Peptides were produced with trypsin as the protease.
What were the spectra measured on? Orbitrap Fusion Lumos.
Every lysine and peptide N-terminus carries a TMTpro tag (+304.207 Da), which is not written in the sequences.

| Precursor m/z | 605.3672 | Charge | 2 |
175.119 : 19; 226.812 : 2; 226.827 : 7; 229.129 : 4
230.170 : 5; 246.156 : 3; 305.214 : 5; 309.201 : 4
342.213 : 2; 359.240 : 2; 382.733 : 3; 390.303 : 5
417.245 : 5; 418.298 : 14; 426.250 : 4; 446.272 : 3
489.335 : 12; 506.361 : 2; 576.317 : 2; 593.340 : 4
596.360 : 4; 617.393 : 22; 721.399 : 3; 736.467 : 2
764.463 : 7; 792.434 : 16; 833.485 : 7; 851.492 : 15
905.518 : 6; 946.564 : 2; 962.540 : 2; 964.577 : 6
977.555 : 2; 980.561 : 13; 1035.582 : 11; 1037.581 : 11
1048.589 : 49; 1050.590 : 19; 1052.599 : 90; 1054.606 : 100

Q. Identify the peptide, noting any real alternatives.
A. LAQFSLAR [99%]

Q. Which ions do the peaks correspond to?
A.
175.119	y1+
229.129	y2-NH3+
246.156	y2+
305.214	whole tag
342.213	y3-NH3+
359.240	y3+
390.303	a1+
418.298	b1+
446.272	y4+
489.335	b2+
576.317	y5-NH3+
593.340	y5+
596.360	precursor-H2O++
617.393	b3+
721.399	y6+
736.467	a4+
764.463	b4+
792.434	y7+
833.485	b5-H2O+
851.492	b5+
946.564	b6-H2O+
964.577	b6+

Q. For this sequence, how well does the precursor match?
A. Against the calculated m/z of 605.3674, the error is -0.3 ppm.

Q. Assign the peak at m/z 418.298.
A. At m/z 418.298 the ion is b1+, which denotes the first residue (L), charge 1+.